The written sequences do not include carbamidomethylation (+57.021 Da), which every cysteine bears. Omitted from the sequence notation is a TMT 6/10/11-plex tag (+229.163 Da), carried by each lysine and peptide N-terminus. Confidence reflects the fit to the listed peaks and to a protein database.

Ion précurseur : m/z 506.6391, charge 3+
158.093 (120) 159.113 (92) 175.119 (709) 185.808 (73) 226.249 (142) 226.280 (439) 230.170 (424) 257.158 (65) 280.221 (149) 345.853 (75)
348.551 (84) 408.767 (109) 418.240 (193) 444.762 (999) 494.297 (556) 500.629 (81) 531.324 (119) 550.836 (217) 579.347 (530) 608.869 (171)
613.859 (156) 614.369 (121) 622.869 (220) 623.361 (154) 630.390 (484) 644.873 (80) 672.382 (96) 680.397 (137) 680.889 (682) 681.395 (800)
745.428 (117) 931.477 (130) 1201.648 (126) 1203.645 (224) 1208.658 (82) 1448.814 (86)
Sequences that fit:
- KGEDVLGSVR (very high)
PTMs: only the fixed ones; Formula: C60[13C]8H118N16[15N]2O20; Theoretical neutral mass: 1516.8979 Da; Precursor error: -1.6 ppm; Share of listed intensity explained: 57%; Bond coverage: 8 of 9; Precursor neutral mass: 1516.895 Da; Order not shown by the fragments: G2-E3
Peak assignments:
158.093 (120) [y1-NH3] 159.113 (92) [none] 175.119 (709) [y1] 185.808 (73) [none] 226.249 (142) [none] 226.280 (439) [none] 230.170 (424) [whole tag] 257.158 (65) [y2-NH3] 280.221 (149) [none] 345.853 (75) [none]
348.551 (84) [none] 408.767 (109) [none] 418.240 (193) [y4] 444.762 (999) [b4(2+)] 494.297 (556) [b5(2+)] 500.629 (81) [precursor-H2O(3+)] 531.324 (119) [y5] 550.836 (217) [b6(2+)] 579.347 (530) [b7(2+)] 608.869 (171) [none]
613.859 (156) [b8-H2O(2+)] 614.369 (121) [none] 622.869 (220) [b8(2+)] 623.361 (154) [none] 630.390 (484) [y6] 644.873 (80) [none] 672.382 (96) [none] 680.397 (137) [none] 680.889 (682) [none] 681.395 (800) [none]
745.428 (117) [y7] 931.477 (130) [y9] 1201.648 (126) [none] 1203.645 (224) [none] 1208.658 (82) [none] 1448.814 (86) [none]

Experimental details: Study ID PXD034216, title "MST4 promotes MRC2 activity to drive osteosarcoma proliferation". Derived from Homo sapiens. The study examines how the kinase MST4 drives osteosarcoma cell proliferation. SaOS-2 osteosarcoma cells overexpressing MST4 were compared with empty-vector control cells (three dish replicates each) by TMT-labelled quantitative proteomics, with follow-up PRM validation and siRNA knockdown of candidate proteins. Protein digestion was performed with trypsin. Instrument: Orbitrap Fusion (fragmentation by HCD).